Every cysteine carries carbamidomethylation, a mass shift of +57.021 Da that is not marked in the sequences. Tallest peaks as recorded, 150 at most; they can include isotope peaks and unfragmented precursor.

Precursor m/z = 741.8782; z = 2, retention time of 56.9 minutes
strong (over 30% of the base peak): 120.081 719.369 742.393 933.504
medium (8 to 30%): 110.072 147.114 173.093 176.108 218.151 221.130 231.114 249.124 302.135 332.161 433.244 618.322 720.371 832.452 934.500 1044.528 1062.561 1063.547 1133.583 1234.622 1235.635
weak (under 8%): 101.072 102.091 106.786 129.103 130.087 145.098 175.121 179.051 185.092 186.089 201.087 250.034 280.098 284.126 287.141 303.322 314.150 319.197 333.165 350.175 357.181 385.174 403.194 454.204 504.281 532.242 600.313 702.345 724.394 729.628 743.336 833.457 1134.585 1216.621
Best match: FTTAETITNANTAK
Confidence: 0.99
Alternatives: n/a
Modified residues: none; Chemical formula: C63H103N17O24; Cleavages seen: 12 of 13; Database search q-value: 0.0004; Precursor neutral mass: 1481.742 Da; Cleavage: one end was not made by the enzyme; Residues whose order the peaks leave open: F1-T2
Annotated peaks:
m/z 147.114: y1
m/z 218.151: y2
m/z 319.197: y3
m/z 433.244: y4
m/z 504.281: y5
m/z 618.322: y6
m/z 719.369: y7
m/z 832.452: y8
m/z 933.504: y9
m/z 1062.561: y10
m/z 1133.583: y11
m/z 1234.622: y12
m/z 249.124: b2
m/z 350.175: b3
m/z 129.103: y1-H2O
m/z 130.087: y1-NH3
m/z 600.313: y6-H2O
m/z 702.345: y7-NH3
m/z 1044.528: y10-H2O
m/z 1216.621: y12-H2O
m/z 231.114: b2-H2O
m/z 332.161: b3-H2O
m/z 403.194: b4-H2O
m/z 532.242: b5-H2O
m/z 221.130: a2
m/z 145.098: int. TA-CO
m/z 173.093: int. TA
m/z 186.089: int. NA
m/z 201.087: int. AE
m/z 284.126: int. TAE-H2O
m/z 302.135: int. TAE
m/z 120.081: imm(F)
m/z 333.165: b3-H2O isotope
m/z 720.371: y7 isotope
m/z 833.457: y8 isotope
m/z 934.500: y9 isotope
m/z 1134.585: y11 isotope
m/z 1235.635: y12 isotope

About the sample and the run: Cleaved with trypsin. MS/MS fragmentation: HCD.